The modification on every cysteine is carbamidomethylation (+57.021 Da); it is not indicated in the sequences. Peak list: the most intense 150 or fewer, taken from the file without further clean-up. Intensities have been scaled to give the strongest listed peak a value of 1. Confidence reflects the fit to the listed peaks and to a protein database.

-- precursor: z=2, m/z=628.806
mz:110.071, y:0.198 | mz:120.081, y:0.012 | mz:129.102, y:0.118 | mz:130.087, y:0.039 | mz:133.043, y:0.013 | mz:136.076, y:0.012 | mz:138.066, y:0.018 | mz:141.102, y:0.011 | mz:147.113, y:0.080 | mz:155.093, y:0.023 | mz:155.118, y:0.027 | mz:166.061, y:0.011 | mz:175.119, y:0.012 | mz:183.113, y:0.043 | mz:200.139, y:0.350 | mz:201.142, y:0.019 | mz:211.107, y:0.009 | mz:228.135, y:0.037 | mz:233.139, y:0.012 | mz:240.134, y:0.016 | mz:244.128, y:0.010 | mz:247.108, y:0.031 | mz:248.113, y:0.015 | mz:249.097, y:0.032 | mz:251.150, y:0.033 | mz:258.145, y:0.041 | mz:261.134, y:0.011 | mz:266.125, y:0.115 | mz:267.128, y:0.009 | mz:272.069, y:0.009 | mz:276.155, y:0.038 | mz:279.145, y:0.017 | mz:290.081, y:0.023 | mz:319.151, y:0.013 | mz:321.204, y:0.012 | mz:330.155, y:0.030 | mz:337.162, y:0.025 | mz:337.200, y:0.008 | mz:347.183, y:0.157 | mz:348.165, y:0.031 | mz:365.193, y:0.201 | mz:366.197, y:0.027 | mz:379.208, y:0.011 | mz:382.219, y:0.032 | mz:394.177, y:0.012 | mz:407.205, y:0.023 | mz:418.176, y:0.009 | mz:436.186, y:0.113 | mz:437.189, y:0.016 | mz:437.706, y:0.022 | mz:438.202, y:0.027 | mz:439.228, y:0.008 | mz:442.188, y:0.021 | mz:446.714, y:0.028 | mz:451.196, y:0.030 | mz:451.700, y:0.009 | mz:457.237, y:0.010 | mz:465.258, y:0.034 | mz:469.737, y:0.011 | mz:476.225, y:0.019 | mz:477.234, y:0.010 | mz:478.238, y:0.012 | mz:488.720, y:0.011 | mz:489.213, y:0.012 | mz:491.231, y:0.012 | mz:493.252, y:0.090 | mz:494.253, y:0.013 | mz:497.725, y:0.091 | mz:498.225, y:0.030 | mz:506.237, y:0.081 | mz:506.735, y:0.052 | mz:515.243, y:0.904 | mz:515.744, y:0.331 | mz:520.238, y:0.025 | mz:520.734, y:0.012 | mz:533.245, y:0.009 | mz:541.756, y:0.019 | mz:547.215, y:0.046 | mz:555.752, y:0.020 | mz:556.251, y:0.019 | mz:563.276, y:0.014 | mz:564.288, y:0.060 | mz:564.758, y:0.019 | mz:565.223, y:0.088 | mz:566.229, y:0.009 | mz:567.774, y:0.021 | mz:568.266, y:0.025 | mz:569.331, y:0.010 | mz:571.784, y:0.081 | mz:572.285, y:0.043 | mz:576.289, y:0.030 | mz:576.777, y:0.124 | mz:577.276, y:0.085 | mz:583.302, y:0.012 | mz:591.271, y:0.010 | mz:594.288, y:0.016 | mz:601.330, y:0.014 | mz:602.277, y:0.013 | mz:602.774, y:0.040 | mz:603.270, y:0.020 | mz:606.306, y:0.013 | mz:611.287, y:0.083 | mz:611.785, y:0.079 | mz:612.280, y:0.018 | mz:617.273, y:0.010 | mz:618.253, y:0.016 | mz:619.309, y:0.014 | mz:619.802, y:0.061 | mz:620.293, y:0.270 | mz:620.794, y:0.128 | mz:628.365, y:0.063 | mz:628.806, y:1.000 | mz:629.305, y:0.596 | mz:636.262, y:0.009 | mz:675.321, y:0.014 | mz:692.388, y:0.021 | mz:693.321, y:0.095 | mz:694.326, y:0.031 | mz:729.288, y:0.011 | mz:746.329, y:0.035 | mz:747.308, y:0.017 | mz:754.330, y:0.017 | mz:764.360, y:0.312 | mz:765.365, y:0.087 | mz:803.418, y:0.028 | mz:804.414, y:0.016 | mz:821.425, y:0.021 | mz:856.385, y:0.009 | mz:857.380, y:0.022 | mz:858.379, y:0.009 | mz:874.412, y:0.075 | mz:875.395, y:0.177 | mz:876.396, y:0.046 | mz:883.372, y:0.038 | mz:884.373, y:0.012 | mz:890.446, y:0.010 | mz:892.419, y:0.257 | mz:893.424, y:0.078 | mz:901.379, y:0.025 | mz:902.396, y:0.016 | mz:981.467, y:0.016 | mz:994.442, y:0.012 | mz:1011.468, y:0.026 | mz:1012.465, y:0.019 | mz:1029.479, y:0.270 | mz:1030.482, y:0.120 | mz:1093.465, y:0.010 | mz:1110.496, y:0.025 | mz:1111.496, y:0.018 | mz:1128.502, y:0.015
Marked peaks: [(628.806, "p^2+"), (515.243, "y8^2+"), (629.305, "p^2+ iso1"), (200.139, "a2"), (515.744, "y8^2+ iso1"), (764.360, "y6"), (1029.479, "y8"), (620.293, "p-NH3^2+"), (892.419, "y7"), (365.193, "b3"), (110.071, "immonium H"), (875.395, "y7-NH3"), (347.183, "b3-H2O"), (620.794, "p-NH3^2+ iso1"), (1030.482, "y8 iso1"), (129.102, "y1-H2O"), (266.125, "HQ internal"), (436.186, "y3"), (693.321, "y5"), (493.252, "b4"), (565.223, "y4"), (765.365, "y6 iso1"), (571.784, "y9^2+"), (506.237, "y8-H2O^2+"), (147.113, "y1"), (893.424, "y7 iso1"), (874.412, "y7-H2O"), (619.802, "p-H2O^2+"), (564.288, "b5"), (506.735, "y8-H2O^2+ iso1"), (547.215, "y4-H2O"), (876.396, "y7-NH3 iso1"), (572.285, "y9^2+ iso1"), (258.145, "y2-H2O"), (130.087, "y1-NH3"), (276.155, "y2"), (228.135, "b2"), (465.258, "a4"), (251.150, "IH internal"), (694.326, "y5 iso1"), (348.165, "b3-NH3"), (803.418, "b7-H2O"), (446.714, "y7^2+"), (366.197, "b3 iso1"), (438.202, "y7-NH3^2+"), (1011.468, "y8-H2O"), (1110.496, "b9"), (337.162, "HQA internal"), (290.081, "EC internal"), (437.706, "y7-H2O^2+"), (692.388, "b6"), (821.425, "b7"), (555.752, "b9^2+"), (556.251, "b9^2+ iso1"), (476.225, "b4-NH3"), (201.142, "a2 iso1"), (1012.465, "y8-H2O iso1"), (1111.496, "b9 iso1"), (804.414, "b7-H2O iso1"), (437.189, "y3 iso1"), (563.276, "y9-NH3^2+"), (133.043, "immonium C(cam)"), (494.253, "b4 iso1"), (491.231, "b8^2+"), (489.213, "AKEC internal"), (379.208, "IHQ internal"), (457.237, "QAKE internal"), (1093.465, "b9-NH3"), (418.176, "y3-H2O"), (566.229, "y4 iso1"), (267.128, "HQ internal iso1"), (272.069, "EC-H2O internal"), (211.107, "b2-NH3"), (337.200, "a3")]
Putative peptide: NIHQAKECEK 0.99
Modified residues: only the fixed ones
Theoretical neutral mass: 1255.5979 Da
Share of listed intensity explained: 81%
Bond coverage: 9 of 9
Residues whose order the peaks leave open: none

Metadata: Fragmented using HCD. The sample consists of synthetic peptides.